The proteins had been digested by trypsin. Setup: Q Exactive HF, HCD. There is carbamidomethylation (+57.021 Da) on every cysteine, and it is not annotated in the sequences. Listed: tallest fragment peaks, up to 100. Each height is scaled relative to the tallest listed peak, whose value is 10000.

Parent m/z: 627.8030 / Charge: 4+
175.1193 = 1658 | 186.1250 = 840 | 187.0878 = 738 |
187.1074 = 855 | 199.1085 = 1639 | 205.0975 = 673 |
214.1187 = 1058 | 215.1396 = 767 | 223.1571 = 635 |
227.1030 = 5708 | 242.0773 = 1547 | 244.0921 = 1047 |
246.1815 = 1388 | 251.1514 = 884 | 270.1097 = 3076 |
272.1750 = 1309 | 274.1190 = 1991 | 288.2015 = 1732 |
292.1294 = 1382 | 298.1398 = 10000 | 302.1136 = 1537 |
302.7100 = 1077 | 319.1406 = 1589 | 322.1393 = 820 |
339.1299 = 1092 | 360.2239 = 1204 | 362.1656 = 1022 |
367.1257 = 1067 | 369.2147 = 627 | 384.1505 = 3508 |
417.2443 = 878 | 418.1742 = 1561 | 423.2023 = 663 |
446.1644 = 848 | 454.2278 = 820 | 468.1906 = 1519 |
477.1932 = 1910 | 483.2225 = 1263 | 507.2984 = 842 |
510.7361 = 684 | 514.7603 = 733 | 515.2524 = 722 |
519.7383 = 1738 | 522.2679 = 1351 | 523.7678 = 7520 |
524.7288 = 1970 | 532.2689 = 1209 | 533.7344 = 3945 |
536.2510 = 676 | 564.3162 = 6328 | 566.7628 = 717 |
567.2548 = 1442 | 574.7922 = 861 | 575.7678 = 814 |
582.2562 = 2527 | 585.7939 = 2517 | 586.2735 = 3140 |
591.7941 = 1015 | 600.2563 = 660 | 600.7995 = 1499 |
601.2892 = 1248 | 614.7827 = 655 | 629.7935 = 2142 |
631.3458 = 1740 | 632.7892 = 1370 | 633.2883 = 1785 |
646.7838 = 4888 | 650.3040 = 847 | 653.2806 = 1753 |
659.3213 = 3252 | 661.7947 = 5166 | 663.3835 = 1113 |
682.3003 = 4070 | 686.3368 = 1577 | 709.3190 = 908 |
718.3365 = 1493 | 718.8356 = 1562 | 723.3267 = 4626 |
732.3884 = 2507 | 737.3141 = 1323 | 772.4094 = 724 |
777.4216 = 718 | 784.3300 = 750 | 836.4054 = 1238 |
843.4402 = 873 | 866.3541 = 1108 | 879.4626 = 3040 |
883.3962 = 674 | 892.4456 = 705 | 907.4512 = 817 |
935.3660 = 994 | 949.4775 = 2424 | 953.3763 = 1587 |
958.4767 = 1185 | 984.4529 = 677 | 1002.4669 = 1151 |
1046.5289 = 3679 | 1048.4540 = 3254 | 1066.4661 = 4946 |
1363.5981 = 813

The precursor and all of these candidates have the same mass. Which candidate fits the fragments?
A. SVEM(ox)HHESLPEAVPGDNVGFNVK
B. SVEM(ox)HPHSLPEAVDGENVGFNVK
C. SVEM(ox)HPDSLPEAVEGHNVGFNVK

Answer: A (SVEM(ox)HHESLPEAVPGDNVGFNVK). Totals of matched b and y ions: 21 for A, 8 for B and 8 for C.

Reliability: confident, 99%
Assignments:
  186.1250 internal NV-CO
  187.1074 b2
  199.1085 internal PE-CO
  205.0975 internal GF
  214.1187 internal NV
  227.1030 internal PE
  246.1815 y2
  270.1097 internal PGD
  298.1398 b3-H2O
  319.1406 internal GFN
  360.2239 y3
  384.1505 internal PGDN
  468.1906 b8-H2O++
  477.1932 b8++
  483.2225 internal PGDNV
  507.2984 y4
  514.7603 y10-H2O++
  515.2524 y10-NH3++
  523.7678 y10++
  524.7288 b9-H2O++
  533.7344 b9++
  536.2510 b5-CH4SO
  564.3162 y5
  582.2562 b10++
  646.7838 b11++
  663.3835 y6
  682.3003 b12++
  737.3141 b6
  777.4216 y7
  866.3541 b7
  892.4456 y8
  935.3660 b8-H2O
  949.4775 y9
  953.3763 b8
  1002.4669 b9-CH4SO
  1046.5289 y10
  1048.4540 b9-H2O
  1066.4661 b9
  1363.5981 b12